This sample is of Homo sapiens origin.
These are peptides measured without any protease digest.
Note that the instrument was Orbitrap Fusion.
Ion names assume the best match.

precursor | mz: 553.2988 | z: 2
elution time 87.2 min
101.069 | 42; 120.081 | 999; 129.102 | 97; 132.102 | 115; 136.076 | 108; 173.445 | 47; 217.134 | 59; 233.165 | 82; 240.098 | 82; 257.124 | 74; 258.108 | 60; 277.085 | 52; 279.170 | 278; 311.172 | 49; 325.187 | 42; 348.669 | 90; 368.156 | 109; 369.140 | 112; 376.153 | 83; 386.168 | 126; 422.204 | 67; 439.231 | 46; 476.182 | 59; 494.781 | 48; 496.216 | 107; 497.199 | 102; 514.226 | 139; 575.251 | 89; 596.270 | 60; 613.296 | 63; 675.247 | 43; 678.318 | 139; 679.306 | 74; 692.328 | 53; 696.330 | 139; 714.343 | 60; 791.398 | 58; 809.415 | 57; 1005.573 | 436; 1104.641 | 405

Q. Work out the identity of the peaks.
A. y1 +L = 132.102, y2 +F = 279.170, b2 +QE = 258.108, b3 +Q = 386.168, b4 +Q = 514.226, b5 +V = 613.296, b6 +T = 714.343, b2-H2O = 240.098, b3-H2O = 368.156, b3-NH3 = 369.140, b4-H2O = 496.216, b4-NH3 = 497.199, b5-NH3 = 596.270, b6-H2O = 696.330, b7-H2O = 809.415, a1 = 101.069, int QQ = 257.124, imm F = 120.081

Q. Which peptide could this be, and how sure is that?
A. QEQQVTLFL
Match probability: 99%

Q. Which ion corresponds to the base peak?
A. The signal at m/z 120.081 corresponds to imm F, namely the immonium ion of phenylalanine.

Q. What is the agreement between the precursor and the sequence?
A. The expected m/z is 553.2980, making the error +1.4 ppm.

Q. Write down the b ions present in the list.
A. b2, b3, b4, b5 and b6.

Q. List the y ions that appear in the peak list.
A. y1 and y2.